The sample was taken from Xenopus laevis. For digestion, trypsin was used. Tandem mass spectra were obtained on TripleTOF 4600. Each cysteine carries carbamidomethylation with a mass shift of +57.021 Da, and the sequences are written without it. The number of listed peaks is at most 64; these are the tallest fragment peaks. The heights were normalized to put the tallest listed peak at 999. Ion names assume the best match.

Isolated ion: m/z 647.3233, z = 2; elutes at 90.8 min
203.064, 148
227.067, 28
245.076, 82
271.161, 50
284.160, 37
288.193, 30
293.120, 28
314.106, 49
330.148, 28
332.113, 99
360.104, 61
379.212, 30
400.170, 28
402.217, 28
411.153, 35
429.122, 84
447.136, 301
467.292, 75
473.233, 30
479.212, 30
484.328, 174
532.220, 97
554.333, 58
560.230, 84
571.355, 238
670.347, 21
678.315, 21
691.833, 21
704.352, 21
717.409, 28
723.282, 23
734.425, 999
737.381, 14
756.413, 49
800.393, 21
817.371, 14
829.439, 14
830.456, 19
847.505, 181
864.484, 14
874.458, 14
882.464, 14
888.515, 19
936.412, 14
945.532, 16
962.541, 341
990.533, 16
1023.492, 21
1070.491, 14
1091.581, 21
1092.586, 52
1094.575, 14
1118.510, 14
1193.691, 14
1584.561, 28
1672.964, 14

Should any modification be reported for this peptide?
No, nothing to report.

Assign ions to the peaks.
484.328 → y4
571.355 → y5
734.425 → y6
847.505 → y7
962.541 → y8
1091.581 → y9
203.064 → b2
332.113 → b3
447.136 → b4
560.230 → b5
723.282 → b6
467.292 → y4-NH3
554.333 → y5-NH3
717.409 → y6-NH3
314.106 → b3-H2O
429.122 → b4-H2O
284.160 → internal-SPV
360.104 → internal-DED

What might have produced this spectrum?
1) SDEDIYSPVLR - 99%

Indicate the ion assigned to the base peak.
Peak m/z 734.425 -> y6: the last 6 residues (YSPVLR), charge 1+.